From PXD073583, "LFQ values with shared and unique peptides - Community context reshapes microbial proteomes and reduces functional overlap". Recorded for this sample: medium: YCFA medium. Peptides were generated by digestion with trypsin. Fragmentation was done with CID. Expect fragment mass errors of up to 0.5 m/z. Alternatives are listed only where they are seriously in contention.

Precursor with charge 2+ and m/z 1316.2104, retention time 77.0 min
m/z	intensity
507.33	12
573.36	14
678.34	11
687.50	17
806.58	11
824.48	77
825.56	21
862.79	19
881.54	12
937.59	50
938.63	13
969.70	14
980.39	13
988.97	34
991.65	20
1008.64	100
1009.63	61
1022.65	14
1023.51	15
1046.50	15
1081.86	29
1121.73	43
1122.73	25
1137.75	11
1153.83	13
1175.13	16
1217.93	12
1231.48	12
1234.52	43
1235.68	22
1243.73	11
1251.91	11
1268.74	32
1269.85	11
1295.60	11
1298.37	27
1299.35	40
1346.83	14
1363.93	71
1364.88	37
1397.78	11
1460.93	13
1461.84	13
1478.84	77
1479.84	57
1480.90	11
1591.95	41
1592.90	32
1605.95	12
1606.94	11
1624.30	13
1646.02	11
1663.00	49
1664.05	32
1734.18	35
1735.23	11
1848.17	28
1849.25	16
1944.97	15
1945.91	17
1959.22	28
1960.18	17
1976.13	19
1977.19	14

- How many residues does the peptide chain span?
  It contains 26 residues.

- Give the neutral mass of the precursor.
  The calculation (m/z − 1.00728) × 2 returns 2630.406 Da.

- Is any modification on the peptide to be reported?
  No, none.

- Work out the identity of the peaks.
  573.36 -> y6, 687.50 -> y7 +N, 824.48 -> y8 +H, 937.59 -> y9 +L, 1008.64 -> y10 +A, 1121.73 -> y11 +I, 1363.93 -> y13 +EL, 1478.84 -> y14 +D, 1591.95 -> y15 +I, 1663.00 -> y16 +A, 1734.18 -> y17 +A, 1848.17 -> y18 +N, 1976.13 -> y19 +Q, 988.97 -> y19(2+), 1081.86 -> y21(2+) +AD, 1231.48 -> y24(2+) +LSV, 969.70 -> b10, 1153.83 -> b12 +AI, 1268.74 -> b13 +D, 1397.78 -> b14 +E, 1944.97 -> b19, 806.58 -> y8-18, 991.65 -> y10-17, 1346.83 -> y13-17, 1460.93 -> y14-18, 1461.84 -> y14-17, 1646.02 -> y16-17, 881.54 -> b9-17, 1022.65 -> b11-18, 1023.51 -> b11-17, 1605.95 -> b16-18, 825.56 -> y8 13C, 938.63 -> y9 13C, 1009.63 -> y10 13C, 1122.73 -> y11 13C, 1269.85 -> b13 13C, 1364.88 -> y13 13C, 1479.84 -> y14 13C, 1592.90 -> y15 13C, 1664.05 -> y16 13C, 1735.23 -> y17 13C, 1849.25 -> y18 13C, 1945.91 -> b19 13C, 1977.19 -> y19 13C

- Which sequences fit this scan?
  {"LGLSVADQNAAIDELIALHNAAGNLK": 0.99}

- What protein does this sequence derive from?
  PTS system, fructose-specific IIC component (SAMN02745229_00588, A0A1M5TQ28, Butyrivibrio fibrisolvens), residues 14 to 39.